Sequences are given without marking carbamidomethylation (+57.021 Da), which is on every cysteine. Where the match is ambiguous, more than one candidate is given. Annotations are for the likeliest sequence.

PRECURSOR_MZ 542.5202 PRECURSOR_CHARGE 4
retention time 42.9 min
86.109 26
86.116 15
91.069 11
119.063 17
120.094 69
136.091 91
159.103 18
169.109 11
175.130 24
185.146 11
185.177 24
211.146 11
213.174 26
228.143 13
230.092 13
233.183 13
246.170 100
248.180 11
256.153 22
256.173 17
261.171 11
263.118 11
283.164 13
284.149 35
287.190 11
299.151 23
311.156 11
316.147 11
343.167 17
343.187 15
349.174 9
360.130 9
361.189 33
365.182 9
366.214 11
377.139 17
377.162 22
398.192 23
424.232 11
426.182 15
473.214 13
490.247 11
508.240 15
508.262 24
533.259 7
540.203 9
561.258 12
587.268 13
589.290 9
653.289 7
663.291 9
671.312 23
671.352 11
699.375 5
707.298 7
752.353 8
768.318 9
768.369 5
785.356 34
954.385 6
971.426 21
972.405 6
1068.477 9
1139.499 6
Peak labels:
361.189  y3 +DAR
508.262  y4 +F
671.312  y5 +Y
785.356  y6 +N
971.426  y7 +W
1068.477  y8 +P
1139.499  y9 +A
228.143  y2-H2O
343.167  y3-H2O
490.247  y4-H2O
653.289  y5-H2O
768.318  y6-NH3
954.385  y7-NH3
561.258  y9-H2O^2
Possible identities:
#1 LVINDFYYAPWNYFDAR, 90%
Modifications: none
Formula: C106H139N23O27
Theoretical neutral mass: 2166.0211 Da
Bond coverage: 7 of 16
Precursor neutral mass: 2166.052 Da
Order not fixed by the main ion series: L1-Y8, D15-R17

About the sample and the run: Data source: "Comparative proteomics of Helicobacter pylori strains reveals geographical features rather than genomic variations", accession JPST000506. Conditions of this sample: organism: Helicobacter pylori. The digest was prepared with trypsin.